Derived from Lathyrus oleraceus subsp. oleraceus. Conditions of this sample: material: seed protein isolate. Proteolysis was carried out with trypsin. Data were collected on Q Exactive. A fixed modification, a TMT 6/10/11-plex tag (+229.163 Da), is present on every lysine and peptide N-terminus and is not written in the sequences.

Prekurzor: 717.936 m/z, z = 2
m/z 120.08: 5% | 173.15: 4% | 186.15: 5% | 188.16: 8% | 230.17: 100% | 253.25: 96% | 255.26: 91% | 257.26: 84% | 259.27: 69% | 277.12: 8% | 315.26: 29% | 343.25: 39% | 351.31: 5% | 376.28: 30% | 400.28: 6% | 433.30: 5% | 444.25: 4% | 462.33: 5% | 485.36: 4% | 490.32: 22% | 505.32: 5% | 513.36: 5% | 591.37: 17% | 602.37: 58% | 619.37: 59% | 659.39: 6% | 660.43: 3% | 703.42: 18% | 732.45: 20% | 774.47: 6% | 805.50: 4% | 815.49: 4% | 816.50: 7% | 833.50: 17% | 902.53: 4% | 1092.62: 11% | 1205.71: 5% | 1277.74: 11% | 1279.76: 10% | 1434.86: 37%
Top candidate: LFEITPEK
Posterior probability: 99%
Modified residues: only the fixed ones
Calculated mass: 1433.8536 Da
Bonds covered: 7 of 7
Fragment ions: imm F at 120.08, cleaved tag at 230.17, a1 at 315.26, b1 at 343.25, y1 at 376.28, a2 at 462.33, b2 at 490.32, y2 at 505.32, a3 at 591.37, y3 at 602.37, b3 at 619.37, y4 at 703.42, b4 at 732.45, a5 at 805.50, b5-H2O at 815.49, y5 at 816.50, b5 at 833.50, y7 at 1092.62, precursor at 1434.86